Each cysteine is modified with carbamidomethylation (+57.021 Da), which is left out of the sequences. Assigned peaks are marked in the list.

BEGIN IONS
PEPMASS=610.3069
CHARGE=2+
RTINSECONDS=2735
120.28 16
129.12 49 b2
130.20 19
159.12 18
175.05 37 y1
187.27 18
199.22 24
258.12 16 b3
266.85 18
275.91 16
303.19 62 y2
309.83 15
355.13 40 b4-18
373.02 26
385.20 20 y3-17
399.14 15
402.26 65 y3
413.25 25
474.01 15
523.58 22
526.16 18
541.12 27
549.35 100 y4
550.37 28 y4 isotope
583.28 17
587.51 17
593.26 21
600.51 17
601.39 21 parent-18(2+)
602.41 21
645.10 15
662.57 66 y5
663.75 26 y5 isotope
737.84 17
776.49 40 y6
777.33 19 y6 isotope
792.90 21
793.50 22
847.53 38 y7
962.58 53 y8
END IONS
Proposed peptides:
1. AGEDANLFVQR (confidence 0.99)
Modifications: none; Chemical formula: C52H82N16O18; Bonds covered: 9 of 10; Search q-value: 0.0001; Order not fixed by the main ion series: A1-G2

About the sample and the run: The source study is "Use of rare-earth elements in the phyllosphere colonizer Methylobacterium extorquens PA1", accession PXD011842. The sample was sourced from Methylorubrum extorquens PA1. Sample details: strain: PA1; material: bacterial cells; setting: in planta (Arabidopsis thaliana phyllosphere). Digest: trypsin. Tandem mass spectra were obtained on Orbitrap Fusion by means of HCD fragmentation. Fragment masses are of low resolution, good to about 0.5 m/z.